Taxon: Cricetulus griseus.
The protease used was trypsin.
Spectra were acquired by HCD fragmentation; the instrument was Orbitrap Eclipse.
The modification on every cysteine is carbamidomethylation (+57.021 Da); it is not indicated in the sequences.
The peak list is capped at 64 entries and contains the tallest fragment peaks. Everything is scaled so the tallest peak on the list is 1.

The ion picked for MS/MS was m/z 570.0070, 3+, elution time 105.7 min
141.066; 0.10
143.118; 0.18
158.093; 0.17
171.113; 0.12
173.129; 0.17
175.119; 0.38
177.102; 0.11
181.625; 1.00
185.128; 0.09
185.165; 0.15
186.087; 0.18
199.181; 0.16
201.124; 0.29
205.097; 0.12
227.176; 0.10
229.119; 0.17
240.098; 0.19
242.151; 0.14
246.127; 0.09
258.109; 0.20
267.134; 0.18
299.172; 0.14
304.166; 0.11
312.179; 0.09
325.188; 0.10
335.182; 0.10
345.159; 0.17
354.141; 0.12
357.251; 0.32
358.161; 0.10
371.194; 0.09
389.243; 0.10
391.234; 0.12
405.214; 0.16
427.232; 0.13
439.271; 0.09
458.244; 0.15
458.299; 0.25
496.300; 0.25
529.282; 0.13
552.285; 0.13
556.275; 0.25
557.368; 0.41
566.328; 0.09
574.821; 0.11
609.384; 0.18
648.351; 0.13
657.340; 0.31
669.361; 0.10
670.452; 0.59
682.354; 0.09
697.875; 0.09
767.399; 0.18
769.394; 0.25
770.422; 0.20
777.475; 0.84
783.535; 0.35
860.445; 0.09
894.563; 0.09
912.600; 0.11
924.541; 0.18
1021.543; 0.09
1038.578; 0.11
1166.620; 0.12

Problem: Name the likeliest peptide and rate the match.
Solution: NALQELQQIIVTPIK 0.99

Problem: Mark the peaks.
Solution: 670.452 y6; 557.368 y5; 783.535 y7; 357.251 y3; 458.299 y4; 556.275 b5; 186.087 b2; 158.093 a2; 299.172 b3; 427.232 b4; 669.361 b6; 894.563 y8-NH3; 371.194 int(LQE); 1021.543 b9-NH3

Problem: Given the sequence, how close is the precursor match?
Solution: +3.6 ppm, based on a calculated m/z of 570.0050.

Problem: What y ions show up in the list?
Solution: y3, y4, y5, y6 and y7.

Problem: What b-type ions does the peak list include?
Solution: b2, b3, b4, b5 and b6.